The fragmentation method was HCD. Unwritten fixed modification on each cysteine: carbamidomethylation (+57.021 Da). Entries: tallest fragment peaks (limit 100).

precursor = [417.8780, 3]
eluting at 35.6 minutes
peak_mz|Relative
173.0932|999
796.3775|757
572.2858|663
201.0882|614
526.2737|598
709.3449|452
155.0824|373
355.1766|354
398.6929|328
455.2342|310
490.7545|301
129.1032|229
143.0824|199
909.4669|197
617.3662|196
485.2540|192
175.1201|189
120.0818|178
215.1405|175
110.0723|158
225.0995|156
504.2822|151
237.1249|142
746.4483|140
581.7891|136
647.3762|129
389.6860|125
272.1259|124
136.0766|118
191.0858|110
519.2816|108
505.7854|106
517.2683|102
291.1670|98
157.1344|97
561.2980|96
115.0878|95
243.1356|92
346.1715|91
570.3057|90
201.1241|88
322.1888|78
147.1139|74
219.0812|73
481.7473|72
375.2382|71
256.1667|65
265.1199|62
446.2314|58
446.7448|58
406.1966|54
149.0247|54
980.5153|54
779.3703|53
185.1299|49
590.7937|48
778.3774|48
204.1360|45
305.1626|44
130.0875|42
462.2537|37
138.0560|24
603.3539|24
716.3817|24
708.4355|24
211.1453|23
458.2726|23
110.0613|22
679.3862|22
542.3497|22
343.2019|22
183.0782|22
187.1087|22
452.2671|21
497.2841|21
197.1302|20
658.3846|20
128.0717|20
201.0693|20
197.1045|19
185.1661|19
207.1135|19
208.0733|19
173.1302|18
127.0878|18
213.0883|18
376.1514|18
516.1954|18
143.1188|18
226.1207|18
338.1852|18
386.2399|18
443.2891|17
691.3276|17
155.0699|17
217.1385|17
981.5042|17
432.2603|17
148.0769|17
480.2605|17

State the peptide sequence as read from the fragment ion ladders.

The precursor at m/z 417.8780 with charge 3+ has a neutral mass of 1250.612 Da.

y series, C-terminal end first, starting from the mass of water plus a proton (19.018):
y1 175.1201: +156.1023 = R
y2 322.1888: +147.0687 = F
y3 485.2540: +163.0652 = Y
y4 572.2858: +87.0318 = S
y5 709.3449: +137.0591 = H
y6 796.3775: +87.0326 = S
y7 909.4669: +113.0894 = L/I
Final y -> MH+: 342.15 = a stretch that the mass alone does not identify

The b ladder begins at 1.007 (a proton) and is read from the N-terminus:
b2 201.0882: +200.0809 = a gap that could be A + E
b3 272.1259: +71.0377 = A

Given the precursor mass, the b ion at 272.1259 and the y ion at 909.4669 break bonds that are 71.03 apart: A

Combined: [gap 200.0809]AALSHSYFR. These steps give only the mass of each gap. I and L are not distinguished.

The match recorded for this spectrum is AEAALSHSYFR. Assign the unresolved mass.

200.0809: AE, 200.080 by calculation
Its calculated mass is 1250.604 Da, and the precursor gives 1250.612.

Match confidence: 99%
What each peak is: 175.1201 y1 | 322.1888 y2 | 485.2540 y3 | 572.2858 y4 | 709.3449 y5 | 355.1766 y5(2+) | 796.3775 y6 | 398.6929 y6(2+) | 909.4669 y7 | 455.2342 y7(2+) | 490.7545 y8(2+) | 526.2737 y9(2+) | 590.7937 y10(2+) | 201.0882 b2 | 272.1259 b3 | 305.1626 y2-NH3 | 346.1715 y5-H2O(2+) | 389.6860 y6-H2O(2+) | 446.2314 y7-H2O(2+) | 481.7473 y8-H2O(2+) | 517.2683 y9-H2O(2+) | 581.7891 y10-H2O(2+) | 183.0782 b2-H2O | 173.0932 a2 | 115.0878 int AA-CO | 143.0824 int AA | 157.1344 int AL-CO | 173.1302 int LS-CO | 185.1299 int AL | 197.1045 int SH-CO | 201.1241 int LS | 225.0995 int SH | 256.1667 int AAL | 338.1852 int LSH | 343.2019 int AALS | 110.0723 Imm-H | 120.0818 Imm-F | 136.0766 Imm-Y